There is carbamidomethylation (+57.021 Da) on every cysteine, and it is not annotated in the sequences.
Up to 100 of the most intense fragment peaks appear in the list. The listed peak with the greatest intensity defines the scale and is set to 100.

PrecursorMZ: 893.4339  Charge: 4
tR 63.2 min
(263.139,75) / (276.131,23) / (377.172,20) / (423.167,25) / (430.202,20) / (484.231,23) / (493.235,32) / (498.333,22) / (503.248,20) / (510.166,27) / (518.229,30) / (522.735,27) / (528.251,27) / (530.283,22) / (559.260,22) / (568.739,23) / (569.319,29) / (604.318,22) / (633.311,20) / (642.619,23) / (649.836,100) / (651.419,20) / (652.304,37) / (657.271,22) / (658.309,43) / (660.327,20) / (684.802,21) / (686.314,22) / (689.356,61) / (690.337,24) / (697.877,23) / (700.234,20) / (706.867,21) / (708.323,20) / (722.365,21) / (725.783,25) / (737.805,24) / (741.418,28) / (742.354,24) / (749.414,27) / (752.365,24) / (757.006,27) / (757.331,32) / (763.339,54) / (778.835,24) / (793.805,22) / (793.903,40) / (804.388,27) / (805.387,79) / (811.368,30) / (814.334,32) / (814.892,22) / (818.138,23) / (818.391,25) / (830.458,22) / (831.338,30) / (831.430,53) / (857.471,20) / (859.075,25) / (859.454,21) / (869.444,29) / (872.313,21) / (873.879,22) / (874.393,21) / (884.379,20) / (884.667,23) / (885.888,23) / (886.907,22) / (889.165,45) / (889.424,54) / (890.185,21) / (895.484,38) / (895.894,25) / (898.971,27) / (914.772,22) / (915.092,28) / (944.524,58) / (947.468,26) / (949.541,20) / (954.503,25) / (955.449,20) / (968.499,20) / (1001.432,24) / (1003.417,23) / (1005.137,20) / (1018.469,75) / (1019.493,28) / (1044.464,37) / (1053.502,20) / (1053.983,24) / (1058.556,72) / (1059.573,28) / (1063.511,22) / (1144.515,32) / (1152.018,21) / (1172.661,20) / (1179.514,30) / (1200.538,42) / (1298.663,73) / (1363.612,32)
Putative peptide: STLKEDVGDEGEEEKEFISYNINIDIHYGVK (confidence 0.60)
Observed mass: 3569.706 Da
What each peak is:
708.323: b19+++
818.138: y28++++
818.391: y28++++ isotope
831.430: y7+
889.165: parent-NH3++++
944.524: y8+
1018.469: b18++
1058.556: y9+
1200.538: b21++

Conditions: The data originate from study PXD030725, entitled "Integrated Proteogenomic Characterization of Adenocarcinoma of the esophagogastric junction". The sample was obtained from Homo sapiens. Proteomic and phosphoproteomic profiling of esophagogastric junction adenocarcinoma tumors and paired normal adjacent tissues from patients. The design supports tumor versus normal adjacent tissue comparisons and comparison of proteomic subtypes among tumors. Experimental condition: material: esophagogastric junction tissue. The digestion used trypsin. Spectra from autoflex.